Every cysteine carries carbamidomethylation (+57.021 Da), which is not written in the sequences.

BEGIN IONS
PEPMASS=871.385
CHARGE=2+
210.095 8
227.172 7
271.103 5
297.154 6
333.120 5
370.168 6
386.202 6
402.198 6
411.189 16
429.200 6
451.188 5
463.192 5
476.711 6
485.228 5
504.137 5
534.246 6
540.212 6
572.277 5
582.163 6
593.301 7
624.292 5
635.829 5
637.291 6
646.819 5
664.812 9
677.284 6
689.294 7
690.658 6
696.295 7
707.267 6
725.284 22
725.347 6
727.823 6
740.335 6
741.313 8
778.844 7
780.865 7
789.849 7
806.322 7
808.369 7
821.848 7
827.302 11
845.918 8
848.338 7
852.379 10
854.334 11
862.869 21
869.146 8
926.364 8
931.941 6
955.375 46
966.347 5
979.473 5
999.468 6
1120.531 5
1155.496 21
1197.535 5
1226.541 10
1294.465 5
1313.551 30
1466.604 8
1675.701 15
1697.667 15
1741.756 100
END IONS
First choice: GQGSVSASITEGQQNEQ, carrying a sodium ion in place of a proton (+21.982 Da) at an undetermined site
How sure: 0.40
Interpreted peaks: 540.212 y4; 707.267 y6-H2O; 725.284 y6; 854.334 y7; 862.869 prec-NH3²⁺; 955.375 y8; 999.468 b11-H2O; 1155.496 y10; 1226.541 y11; 1313.551 y12

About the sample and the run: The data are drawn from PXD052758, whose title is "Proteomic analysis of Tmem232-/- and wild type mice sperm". The material is from Mus musculus. Sample conditions: material: sperm from caudal epididymis; time: 8 weeks old; multiplexed genotypes: Tmem232 knockout and wild type. Enzymatic digestion was performed using trypsin. Spectra from timsTOF Pro. The peak lists were processed by MaxQuant, which moves fragments of known charge to their 1+ m/z.